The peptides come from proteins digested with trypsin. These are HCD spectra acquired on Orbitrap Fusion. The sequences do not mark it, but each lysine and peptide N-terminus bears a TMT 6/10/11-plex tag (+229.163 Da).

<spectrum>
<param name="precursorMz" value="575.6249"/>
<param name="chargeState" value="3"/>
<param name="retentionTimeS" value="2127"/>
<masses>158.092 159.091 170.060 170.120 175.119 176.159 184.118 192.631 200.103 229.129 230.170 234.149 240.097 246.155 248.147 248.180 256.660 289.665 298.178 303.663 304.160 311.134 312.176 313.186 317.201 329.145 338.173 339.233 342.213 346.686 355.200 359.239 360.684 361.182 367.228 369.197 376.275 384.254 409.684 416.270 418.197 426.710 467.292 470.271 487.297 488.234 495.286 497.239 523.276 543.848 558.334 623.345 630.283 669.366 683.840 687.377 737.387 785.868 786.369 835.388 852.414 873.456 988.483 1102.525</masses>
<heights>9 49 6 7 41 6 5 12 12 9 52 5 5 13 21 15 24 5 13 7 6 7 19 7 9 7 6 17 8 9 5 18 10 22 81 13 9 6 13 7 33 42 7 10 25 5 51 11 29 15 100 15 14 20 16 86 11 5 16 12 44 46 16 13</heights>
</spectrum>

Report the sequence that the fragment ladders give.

With m/z 575.6249 and charge 3+, the precursor has a neutral mass of 1723.853 Da.

The y series goes from the C-terminus, and its starting value is water plus a proton (19.018):
y1 175.119: +156.101 = R
y2 246.155: +71.036 = A
y3 359.239: +113.084 = L/I
y4 487.297: +128.058 = Q
y5 558.334: +71.037 = A
y6 687.377: +129.043 = E
y7 873.456: +186.079 = W
y8 988.483: +115.027 = D
y9 1102.525: +114.042 = N
From the final y ion to the whole peptide (MH+): 622.34 = residues not identified by this step

Stepping through the b ions from the N-terminus, beginning from a proton (1.007):
b1 367.228: +366.221 = H with the terminal +229.16
b2 495.286: +128.058 = Q
b3 623.345: +128.059 = Q
b4 737.387: +114.042 = N
b5 852.414: +115.027 = D

Answer: the peptide is HQQNDWEAQLAR, with calculated mass 1723.859 Da. The ladders do not distinguish L from I.

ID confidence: 99%
Interpreted peaks: y_1-NH3 at 158.092, immonium W at 159.091, y_1 at 175.119, b_1++ at 184.118, internal AQ at 200.103, y_2-NH3 at 229.129, tag ion at 230.170, y_2 at 246.155, b_2++ at 248.147, b_3-NH3++ at 303.663, internal EAQ-H2O at 311.134, b_3++ at 312.176, internal AQL at 313.186, internal EAQ at 329.145, a_1 at 339.233, y_3-NH3 at 342.213, y_3 at 359.239, b_4-NH3++ at 360.684, b_1 at 367.228, b_4++ at 369.197, b_5-NH3++ at 418.197, b_5++ at 426.710, a_2 at 467.292, y_4-NH3 at 470.271, y_4 at 487.297, b_2 at 495.286, y_5 at 558.334, b_3 at 623.345, y_6-H2O at 669.366, y_6 at 687.377, b_4 at 737.387, b_5-NH3 at 835.388, b_5 at 852.414, y_7 at 873.456, y_8 at 988.483, y_9 at 1102.525